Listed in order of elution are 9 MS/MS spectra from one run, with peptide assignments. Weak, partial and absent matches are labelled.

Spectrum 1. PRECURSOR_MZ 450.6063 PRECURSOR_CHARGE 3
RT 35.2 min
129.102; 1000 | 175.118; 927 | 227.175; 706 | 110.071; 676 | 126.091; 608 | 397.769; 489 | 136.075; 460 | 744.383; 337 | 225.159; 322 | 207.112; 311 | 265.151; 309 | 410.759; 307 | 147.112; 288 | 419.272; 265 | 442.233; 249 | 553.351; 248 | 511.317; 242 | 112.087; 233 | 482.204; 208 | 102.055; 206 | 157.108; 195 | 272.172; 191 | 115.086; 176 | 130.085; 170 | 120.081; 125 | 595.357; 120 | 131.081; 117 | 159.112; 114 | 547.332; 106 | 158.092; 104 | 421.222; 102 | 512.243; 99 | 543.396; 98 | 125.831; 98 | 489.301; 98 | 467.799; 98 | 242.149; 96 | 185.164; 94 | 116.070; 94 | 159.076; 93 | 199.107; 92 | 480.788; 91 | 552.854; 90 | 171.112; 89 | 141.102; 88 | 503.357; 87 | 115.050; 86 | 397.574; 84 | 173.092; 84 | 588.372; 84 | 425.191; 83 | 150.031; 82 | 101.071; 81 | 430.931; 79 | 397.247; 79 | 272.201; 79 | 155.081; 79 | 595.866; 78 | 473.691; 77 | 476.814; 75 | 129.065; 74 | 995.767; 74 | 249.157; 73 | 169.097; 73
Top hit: no reliable match
Neutral mass: 1348.797 Da

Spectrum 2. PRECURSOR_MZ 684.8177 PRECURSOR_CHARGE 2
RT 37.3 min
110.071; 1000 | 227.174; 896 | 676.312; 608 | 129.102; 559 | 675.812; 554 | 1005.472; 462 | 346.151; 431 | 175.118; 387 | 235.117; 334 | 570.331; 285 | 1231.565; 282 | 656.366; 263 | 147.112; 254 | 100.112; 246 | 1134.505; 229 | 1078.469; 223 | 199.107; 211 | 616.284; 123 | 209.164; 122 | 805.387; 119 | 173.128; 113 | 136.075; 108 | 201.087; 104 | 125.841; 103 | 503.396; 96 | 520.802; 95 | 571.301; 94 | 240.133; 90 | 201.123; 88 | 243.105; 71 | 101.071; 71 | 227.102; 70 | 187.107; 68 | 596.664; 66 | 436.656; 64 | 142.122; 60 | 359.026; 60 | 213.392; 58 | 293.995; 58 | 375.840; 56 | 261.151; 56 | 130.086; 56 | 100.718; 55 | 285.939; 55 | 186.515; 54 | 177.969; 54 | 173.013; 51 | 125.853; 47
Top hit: HPEAEMAQNSVR
Estimated probability: 85%
Runners-up: something else, probability 15%
Backbone bonds with an ion: 5 of 11
Neutral mass: 1367.621 Da
Residues whose order the peaks leave open: A4-E5, M6-V11
Marked peaks: 101.07 [Q immonium]; 110.07 [H immonium]; 175.12 [y1]; 187.11 [internal SV]; 199.11 [internal PE-28]; 201.09 [internal EA]; 227.10 [internal PE]; 235.12 [b2]; 243.11 [internal QN]; 346.15 [b3-18]; 616.28 [y11^2]; 675.81 [prec-18^2]; 676.31 [prec-18^2 iso1]; 805.39 [y7]; 1005.47 [y9]; 1134.51 [y10]; 1231.57 [y11]

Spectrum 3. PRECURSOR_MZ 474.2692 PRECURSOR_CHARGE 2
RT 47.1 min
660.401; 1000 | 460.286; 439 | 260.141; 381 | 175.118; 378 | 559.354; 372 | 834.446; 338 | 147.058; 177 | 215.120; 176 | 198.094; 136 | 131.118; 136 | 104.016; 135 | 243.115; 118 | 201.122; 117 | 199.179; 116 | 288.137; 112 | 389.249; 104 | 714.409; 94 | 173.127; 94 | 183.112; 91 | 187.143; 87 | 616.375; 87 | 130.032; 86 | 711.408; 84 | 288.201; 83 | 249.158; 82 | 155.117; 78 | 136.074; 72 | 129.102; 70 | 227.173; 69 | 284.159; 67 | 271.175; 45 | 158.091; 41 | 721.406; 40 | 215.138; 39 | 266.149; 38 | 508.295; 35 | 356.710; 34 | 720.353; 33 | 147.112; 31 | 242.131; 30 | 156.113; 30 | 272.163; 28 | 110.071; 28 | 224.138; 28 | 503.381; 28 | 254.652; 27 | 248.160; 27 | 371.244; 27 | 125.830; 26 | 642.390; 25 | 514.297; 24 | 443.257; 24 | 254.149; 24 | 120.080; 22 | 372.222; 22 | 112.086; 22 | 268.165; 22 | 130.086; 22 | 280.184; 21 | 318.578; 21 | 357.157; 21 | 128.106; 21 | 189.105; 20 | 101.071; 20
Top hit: ISAICTALR
Estimated probability: 85%
Runners-up: ISAICATLR, probability 5%
Two adjacent residues could be the other way round.
Backbone bonds with an ion: 5 of 8
Neutral mass: 946.524 Da
Residues whose order the peaks leave open: A3-C5, T6-A7
Marked peaks (first sequence): 112.09 [R-17 immonium]; 158.09 [y1-17]; 173.13 [a2]; 175.12 [y1]; 183.11 [b2-18]; 201.12 [b2]; 254.15 [b3-18]; 271.18 [y2-17]; 288.14 [internal AIC]; 288.20 [y2]; 443.26 [y4-17]; 460.29 [y4]; 834.45 [y8]

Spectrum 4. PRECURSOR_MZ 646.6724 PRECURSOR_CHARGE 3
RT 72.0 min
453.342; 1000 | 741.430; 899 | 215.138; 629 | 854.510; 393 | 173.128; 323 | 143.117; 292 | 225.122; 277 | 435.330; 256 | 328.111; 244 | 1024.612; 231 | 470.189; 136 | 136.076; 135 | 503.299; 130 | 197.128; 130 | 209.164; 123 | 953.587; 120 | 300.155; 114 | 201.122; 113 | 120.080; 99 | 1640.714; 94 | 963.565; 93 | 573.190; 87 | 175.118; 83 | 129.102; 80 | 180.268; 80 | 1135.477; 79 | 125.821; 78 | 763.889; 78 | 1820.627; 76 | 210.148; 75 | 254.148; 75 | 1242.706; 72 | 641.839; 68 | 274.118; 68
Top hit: ELGICPDDAAVIPIKNNR
Estimated probability: 90%
Backbone bonds with an ion: 6 of 17
Neutral mass: 1936.995 Da
Residues whose order the peaks leave open: E1-G3, I4-A9, P13-N17
Marked peaks: 175.12 [y1]; 215.14 [a2]; 225.12 [b2-18]; 274.12 [internal GIC]; 300.16 [b3]; 328.11 [internal PDD]; 741.43 [y6]; 854.51 [y7]; 953.59 [y8]; 1024.61 [y9]

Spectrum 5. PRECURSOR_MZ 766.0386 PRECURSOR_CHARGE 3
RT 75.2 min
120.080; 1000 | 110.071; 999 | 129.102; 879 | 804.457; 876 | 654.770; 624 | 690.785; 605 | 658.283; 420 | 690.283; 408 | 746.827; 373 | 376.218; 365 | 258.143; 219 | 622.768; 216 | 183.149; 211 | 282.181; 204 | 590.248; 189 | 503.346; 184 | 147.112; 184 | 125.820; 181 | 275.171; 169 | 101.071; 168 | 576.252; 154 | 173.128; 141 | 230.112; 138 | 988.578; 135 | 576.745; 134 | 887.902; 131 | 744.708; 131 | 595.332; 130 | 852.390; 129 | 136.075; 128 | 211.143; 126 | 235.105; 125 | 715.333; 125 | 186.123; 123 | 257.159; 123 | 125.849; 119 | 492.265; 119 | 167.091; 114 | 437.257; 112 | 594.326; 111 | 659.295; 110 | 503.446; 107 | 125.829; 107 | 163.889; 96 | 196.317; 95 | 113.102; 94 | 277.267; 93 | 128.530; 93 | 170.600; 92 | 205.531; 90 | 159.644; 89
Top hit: KGDTFSCM(ox)VGHEALPLAFTQK
Estimated probability: 90%
Backbone bonds with an ion: 9 of 20
Neutral mass: 2295.094 Da
Residues whose order the peaks leave open: K1-G2, D3-H11, P15-L16, A17-F18
Marked peaks: 101.07 [Q immonium]; 110.07 [H immonium]; 120.08 [F immonium]; 129.10 [y1-18]; 147.11 [y1]; 183.15 [internal LP-28]; 186.12 [b2]; 211.14 [internal LP]; 230.11 [internal TQ]; 235.11 [internal FS]; 257.16 [y2-18]; 258.14 [y2-17]; 275.17 [y2]; 282.18 [internal ALP]; 376.22 [y3]; 590.25 [b11^2]; 594.33 [y5]; 654.77 [b12^2]; 690.28 [b13^2]; 690.79 [b13^2 iso1]; 744.71 [prec-64^3]; 746.83 [b14^2]; 804.46 [y7]; 988.58 [y9]

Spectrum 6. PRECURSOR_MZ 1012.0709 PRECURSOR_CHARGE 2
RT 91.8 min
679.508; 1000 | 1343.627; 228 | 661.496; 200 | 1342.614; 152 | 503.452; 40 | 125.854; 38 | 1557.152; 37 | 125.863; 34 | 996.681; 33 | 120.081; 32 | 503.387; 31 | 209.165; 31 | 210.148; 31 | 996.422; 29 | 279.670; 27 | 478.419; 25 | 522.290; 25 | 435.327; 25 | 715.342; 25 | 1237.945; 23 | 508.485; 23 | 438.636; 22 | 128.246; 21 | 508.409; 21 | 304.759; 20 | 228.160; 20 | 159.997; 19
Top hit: no peptide assigned
Neutral mass: 2022.127 Da

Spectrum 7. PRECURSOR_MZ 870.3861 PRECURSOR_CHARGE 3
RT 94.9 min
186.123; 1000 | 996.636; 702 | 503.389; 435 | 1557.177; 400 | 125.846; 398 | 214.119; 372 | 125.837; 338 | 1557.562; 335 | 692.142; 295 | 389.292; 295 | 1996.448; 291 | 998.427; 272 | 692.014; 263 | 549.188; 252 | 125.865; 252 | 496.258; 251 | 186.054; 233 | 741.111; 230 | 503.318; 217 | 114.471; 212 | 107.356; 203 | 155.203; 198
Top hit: no confident match
Neutral mass: 2608.136 Da

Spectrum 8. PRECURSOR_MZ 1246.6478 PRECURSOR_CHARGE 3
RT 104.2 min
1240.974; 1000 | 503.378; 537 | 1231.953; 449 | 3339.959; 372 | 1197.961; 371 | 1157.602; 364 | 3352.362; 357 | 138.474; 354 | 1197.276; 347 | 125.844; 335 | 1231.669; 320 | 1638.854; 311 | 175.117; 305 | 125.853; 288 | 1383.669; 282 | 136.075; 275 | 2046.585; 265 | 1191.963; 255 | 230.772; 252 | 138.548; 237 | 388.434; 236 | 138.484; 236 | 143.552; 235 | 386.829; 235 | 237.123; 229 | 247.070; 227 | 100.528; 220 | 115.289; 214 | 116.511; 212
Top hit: no peptide assigned
Neutral mass: 3736.922 Da

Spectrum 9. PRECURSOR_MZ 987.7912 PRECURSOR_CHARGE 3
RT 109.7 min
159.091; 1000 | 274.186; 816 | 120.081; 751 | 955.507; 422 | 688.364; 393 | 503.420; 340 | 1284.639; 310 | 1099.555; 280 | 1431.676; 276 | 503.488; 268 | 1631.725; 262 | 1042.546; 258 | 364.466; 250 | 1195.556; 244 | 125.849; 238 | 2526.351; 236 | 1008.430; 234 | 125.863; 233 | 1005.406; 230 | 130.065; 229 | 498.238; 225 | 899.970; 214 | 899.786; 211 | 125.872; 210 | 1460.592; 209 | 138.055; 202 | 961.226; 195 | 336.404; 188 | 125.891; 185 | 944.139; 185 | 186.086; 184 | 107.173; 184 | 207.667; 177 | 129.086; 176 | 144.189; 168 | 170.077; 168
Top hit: QLGCGWAMSAPGNAWFGQGSGPIALDDVR
Estimated probability: 60%
Runners-up: something else, probability 40%
Neutral mass: 2960.352 Da
Marked peaks: 120.08 [F immonium]; 129.09 [y2-17^2]; 159.09 [W immonium]; 186.09 [internal NA]; 274.19 [y2]; 688.36 [y6]; 955.51 [y9]; 1005.41 [b10]; 1042.55 [y10]; 1099.56 [y11]; 1284.64 [y13]

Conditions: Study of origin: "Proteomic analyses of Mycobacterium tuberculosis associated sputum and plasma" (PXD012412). Species in the dataset: Mycobacterium tuberculosis and Homo sapiens. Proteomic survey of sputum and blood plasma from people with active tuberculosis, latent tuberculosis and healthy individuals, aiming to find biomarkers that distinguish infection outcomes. Recorded for this sample: extract: FASP tryptic digest. Proteins were cut into peptides with trypsin. Spectra from Q Exactive, fragmentation method HCD.